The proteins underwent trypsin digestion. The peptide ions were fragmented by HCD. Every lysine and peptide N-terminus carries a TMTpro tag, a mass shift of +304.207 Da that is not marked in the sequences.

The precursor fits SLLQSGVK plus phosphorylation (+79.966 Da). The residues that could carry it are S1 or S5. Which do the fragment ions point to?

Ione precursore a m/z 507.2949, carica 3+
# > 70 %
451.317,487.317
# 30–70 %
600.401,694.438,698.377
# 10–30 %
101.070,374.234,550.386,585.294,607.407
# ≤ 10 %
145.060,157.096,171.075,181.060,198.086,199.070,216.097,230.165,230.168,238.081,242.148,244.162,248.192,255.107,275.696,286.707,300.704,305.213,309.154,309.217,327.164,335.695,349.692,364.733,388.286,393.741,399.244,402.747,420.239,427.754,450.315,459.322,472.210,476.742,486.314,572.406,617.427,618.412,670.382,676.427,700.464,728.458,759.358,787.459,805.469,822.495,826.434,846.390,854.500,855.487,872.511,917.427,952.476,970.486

For b2+ at 585.294, y4+ at 694.438 and b3+ at 698.377, S1 gives a match and placement on S5 gives none. Assigned site S1: S[Phospho]LLQSGVK.

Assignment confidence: 99%
Peaks accounted for: 451.317 y1+ | 550.386 y2+ | 275.696 y2++ | 607.407 y3+ | 694.438 y4+ | 822.495 y5+ | 472.210 b1+ | 585.294 b2+ | 698.377 b3+ | 826.434 b4+ | 970.486 b6+ | 676.427 y4-H2O+ | 805.469 y5-NH3+ | 402.747 y5-H2O++ | 487.317 b2-H3PO4+ | 600.401 b3-H3PO4+ | 728.458 b4-H3PO4+ | 872.511 b6-H3PO4+ | 952.476 b6-H2O+ | 670.382 a3+ | 145.060 int. SG | 157.096 int. GV | 198.086 int. QS-H2O | 216.097 int. QS | 242.148 int. LQ | 101.070 Imm-Q | 305.213 intact tag